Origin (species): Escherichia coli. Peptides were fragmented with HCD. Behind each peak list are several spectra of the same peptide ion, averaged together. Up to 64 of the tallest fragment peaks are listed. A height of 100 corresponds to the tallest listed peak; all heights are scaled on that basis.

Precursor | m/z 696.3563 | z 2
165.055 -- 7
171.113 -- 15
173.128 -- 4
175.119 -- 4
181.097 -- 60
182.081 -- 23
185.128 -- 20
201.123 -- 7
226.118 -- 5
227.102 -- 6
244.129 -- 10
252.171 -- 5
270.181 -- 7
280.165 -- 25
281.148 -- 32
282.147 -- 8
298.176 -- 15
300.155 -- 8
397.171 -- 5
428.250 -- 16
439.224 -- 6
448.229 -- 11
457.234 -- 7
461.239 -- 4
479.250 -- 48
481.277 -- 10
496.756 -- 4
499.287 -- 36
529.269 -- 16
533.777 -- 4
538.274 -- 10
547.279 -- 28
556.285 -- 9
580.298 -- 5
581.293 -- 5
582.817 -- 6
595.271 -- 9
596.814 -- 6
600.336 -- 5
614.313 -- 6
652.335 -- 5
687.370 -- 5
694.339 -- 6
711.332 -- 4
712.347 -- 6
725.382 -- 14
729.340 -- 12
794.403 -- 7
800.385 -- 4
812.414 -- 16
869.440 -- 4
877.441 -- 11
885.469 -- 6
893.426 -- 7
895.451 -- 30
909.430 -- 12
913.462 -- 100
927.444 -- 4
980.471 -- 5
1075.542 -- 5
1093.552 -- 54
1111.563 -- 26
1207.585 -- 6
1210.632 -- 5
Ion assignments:
182.081  y1 +Y
281.148  y2 +V
479.250  y4 +PT
580.298  y5 +T
893.426  y8 +PES
1207.585  y11 +DKA
185.128  b2 +LA
300.155  b3 +D
428.250  b4 +K
499.287  b5 +A
725.382  b7 +PE
812.414  b8 +S
913.462  b9 +T
457.234  b9^2+
1111.563  b11 +PT
556.285  b11^2+
1210.632  b12 +V
461.239  y4-H2O
538.274  y10-NH3^2+
282.147  b3-H2O
481.277  b5-H2O
794.403  b8-H2O
895.451  b9-H2O
448.229  b9-H2O^2+
496.756  b10-H2O^2+
1093.552  b11-H2O
547.279  b11-H2O^2+
596.814  b12-H2O^2+
885.469  a9
173.128  internal TV-CO
201.123  internal TV
227.102  internal PE
244.129  internal DK
280.165  internal PTV-H2O
298.176  internal PTV
Candidates: {"LADKAPESTPTVY": "99%"}
Modifications: none
Monoisotopic mass: 1390.6980 Da
Explained intensity: 72%
Residues the ladder does not order: L1-A2, P6-E7, P10-T11